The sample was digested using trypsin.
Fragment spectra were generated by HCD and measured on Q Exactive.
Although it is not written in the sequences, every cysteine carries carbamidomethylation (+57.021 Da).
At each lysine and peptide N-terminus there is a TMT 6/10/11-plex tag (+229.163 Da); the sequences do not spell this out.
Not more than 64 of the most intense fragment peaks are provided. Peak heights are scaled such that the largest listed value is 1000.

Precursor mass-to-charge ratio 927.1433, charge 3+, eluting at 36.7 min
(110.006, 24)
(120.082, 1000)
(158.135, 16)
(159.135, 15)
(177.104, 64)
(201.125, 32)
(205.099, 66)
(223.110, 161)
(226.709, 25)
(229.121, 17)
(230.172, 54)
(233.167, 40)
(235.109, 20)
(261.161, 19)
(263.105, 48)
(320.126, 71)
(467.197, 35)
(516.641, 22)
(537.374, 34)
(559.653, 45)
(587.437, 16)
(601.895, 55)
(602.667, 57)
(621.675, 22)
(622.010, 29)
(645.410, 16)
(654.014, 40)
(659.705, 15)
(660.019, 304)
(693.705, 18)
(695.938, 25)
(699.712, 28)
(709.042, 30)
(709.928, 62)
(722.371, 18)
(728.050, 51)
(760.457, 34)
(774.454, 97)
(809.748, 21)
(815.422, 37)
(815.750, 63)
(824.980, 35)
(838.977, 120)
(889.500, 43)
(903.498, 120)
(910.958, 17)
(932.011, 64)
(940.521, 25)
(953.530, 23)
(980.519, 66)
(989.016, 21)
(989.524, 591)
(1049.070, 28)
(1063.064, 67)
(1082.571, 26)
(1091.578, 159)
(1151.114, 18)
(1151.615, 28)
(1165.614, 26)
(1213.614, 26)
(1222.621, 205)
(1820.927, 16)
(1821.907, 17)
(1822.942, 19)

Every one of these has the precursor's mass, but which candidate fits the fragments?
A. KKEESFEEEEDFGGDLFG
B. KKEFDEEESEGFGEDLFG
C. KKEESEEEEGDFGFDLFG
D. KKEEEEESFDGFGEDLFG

The answer is C, KKEESEEEEGDFGFDLFG. Ion types: b and y; matched: 6 for A, 4 for B, 14 for C and 6 for D.

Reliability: firm
Peak annotations: 223.110 -> y2 | 587.437 -> b1 | 537.374 -> b3++ | 601.895 -> b4++ | 645.410 -> b5++ | 709.928 -> b6++ | 774.454 -> b7++ | 838.977 -> b8++ | 903.498 -> b9++ | 932.011 -> b10++ | 989.524 -> b11++ | 1063.064 -> b12++ | 1091.578 -> b13++ | 1222.621 -> b15++ | 205.099 -> y2-H2O | 980.519 -> b11-H2O++ | 1082.571 -> b13-H2O++ | 1213.614 -> b15-H2O++ | 201.125 -> internal DL-CO | 229.121 -> internal DL | 233.167 -> internal LF-CO | 235.109 -> internal DF-CO | 261.161 -> internal LF | 263.105 -> internal DF | 320.126 -> internal GDF | 467.197 -> internal DFGF | 120.082 -> Imm-F | 230.172 -> intact tag